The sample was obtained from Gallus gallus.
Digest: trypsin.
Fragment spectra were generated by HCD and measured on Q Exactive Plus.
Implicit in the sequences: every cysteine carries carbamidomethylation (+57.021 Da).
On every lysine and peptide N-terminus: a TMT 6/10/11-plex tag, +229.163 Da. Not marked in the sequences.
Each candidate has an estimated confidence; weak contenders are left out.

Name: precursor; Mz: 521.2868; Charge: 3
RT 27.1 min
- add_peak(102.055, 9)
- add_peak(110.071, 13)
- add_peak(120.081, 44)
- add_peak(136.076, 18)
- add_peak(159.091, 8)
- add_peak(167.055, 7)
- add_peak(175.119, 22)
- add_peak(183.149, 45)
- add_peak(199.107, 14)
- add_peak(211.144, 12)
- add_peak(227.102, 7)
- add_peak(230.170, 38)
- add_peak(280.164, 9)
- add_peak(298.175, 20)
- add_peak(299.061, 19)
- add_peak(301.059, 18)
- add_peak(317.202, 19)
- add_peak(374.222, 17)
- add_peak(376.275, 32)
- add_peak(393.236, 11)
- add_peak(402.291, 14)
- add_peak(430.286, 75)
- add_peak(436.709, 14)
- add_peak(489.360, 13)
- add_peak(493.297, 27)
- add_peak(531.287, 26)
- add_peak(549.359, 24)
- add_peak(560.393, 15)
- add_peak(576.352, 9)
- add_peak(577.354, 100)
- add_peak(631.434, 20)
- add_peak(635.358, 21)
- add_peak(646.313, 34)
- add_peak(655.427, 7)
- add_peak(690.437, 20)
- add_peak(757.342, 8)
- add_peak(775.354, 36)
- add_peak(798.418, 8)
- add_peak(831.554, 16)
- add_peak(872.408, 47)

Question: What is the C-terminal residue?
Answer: The residue is arginine (R).

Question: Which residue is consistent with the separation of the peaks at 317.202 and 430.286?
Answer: It works out to 113.084, which fits leucine or isoleucine (L/I) (residue mass 113.084).

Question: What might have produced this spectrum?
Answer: SLFLPEDENLR (confident)

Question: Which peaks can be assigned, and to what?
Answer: 175.119 (y1), 531.287 (y4), 646.313 (y5), 775.354 (y6), 872.408 (y7), 436.709 (y7++), 317.202 (b1), 430.286 (b2), 577.354 (b3), 690.437 (b4), 757.342 (y6-H2O), 402.291 (a2), 549.359 (a3), 183.149 (int. LP-CO), 199.107 (int. PE-CO), 211.144 (int. LP), 227.102 (int. PE), 102.055 (imm E), 120.081 (imm F), 230.170 (tag ion)

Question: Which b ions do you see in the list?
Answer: b1, b2, b3 and b4.

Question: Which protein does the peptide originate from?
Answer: Aspartate beta-hydroxylase (ASPH, A0A8V0XMH1), residues 619 to 629.

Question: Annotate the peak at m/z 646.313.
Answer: You are looking at y5 at m/z 646.313, which corresponds to the last 5 residues (DENLR), charge 1+.